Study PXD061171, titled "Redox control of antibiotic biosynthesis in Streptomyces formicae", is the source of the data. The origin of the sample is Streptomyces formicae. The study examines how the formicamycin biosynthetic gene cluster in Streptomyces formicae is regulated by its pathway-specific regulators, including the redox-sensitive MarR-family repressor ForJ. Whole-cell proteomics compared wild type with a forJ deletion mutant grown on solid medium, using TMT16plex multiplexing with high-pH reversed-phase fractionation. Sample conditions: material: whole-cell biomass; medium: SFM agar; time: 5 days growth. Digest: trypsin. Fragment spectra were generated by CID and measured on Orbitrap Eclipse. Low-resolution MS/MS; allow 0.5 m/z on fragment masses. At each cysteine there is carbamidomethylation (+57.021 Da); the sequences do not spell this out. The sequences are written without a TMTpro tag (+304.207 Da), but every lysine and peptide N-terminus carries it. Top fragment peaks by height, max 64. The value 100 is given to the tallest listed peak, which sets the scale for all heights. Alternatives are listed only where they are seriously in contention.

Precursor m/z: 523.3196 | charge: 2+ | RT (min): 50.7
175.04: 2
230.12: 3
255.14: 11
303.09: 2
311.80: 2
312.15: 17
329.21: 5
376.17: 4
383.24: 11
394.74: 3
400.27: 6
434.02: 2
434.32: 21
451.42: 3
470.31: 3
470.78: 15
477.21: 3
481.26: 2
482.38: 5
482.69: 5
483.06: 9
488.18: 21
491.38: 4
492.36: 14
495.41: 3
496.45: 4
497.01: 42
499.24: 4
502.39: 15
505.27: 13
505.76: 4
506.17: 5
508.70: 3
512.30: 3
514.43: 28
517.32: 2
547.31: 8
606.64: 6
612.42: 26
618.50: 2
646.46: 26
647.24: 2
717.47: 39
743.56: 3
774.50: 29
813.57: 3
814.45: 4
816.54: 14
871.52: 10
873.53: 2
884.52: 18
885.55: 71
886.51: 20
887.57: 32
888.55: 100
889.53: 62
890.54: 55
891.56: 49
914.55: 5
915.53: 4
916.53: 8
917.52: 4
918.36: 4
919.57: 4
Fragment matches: 175.04 [y1], 329.21 [y3], 400.27 [y4], 499.24 [y5], 612.42 [y6], 434.32 [b1], 547.31 [b2], 646.46 [b3], 717.47 [b4], 774.50 [b5], 871.52 [b6], 255.14 [y2-NH3], 312.15 [y3-NH3], 383.24 [y4-NH3], 482.38 [y5-NH3], 618.50 [a3], 514.43 [prec-H2O²⁺]
Putative IDs: {"ELVAGPR": 0.99}
Explained intensity: 28%
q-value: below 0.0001
Measured neutral mass: 1044.625 Da